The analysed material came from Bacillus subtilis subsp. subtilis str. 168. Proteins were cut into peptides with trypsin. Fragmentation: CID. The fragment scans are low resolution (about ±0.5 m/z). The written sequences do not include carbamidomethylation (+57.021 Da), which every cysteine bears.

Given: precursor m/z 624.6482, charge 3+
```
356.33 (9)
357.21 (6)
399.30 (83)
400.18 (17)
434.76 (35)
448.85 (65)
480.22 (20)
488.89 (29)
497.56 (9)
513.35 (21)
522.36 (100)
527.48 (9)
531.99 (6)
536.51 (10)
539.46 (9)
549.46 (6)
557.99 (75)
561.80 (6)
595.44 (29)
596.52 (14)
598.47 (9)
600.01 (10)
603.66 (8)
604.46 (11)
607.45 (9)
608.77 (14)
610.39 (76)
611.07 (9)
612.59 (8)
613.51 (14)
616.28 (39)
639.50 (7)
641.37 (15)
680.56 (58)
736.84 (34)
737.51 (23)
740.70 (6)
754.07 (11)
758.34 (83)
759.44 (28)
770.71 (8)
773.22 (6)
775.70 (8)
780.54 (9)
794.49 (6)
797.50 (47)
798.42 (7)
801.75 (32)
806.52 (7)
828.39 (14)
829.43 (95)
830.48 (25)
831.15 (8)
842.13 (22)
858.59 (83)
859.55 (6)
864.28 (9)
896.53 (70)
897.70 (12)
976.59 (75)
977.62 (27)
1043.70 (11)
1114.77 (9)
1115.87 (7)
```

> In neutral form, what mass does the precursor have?
Mass (neutral) 1870.923 Da, computed as (m/z − 1.00728) × 3.

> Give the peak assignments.
399.30 [b6++], 448.85 [b7++], 480.22 [y4], 488.89 [y8++], 513.35 [b4], 522.36 [b8++], 557.99 [b9++], 595.44 [y5], 596.52 [y5 iso1], 607.45 [y10-H2O++], 616.28 [y10++], 639.50 [b10++], 641.37 [b5], 680.56 [y11++], 736.84 [y12++], 758.34 [y6], 759.44 [y6 iso1], 770.71 [b12++], 780.54 [b6-NH3], 797.50 [b6], 798.42 [b6 iso1], 801.75 [y13++], 829.43 [y7], 830.48 [y7 iso1], 858.59 [y14++], 896.53 [b7], 897.70 [b7 iso1], 976.59 [y8], 977.62 [y8 iso1], 1043.70 [b8], 1114.77 [b9], 1115.87 [b9 iso1]

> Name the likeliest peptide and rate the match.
{"[Carbamyl]-LNEIQRVFAYDFEGK": "probable, 90%"}

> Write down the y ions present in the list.
y4, y5, y6, y7, y8, y10, y11, y12, y13 and y14.

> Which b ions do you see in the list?
b4, b5, b6, b7, b8, b9, b10 and b12.

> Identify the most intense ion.
The peak at m/z 522.36 is the ion b8++, which here means the first 8 residues (LNEIQRVF), charge 2+.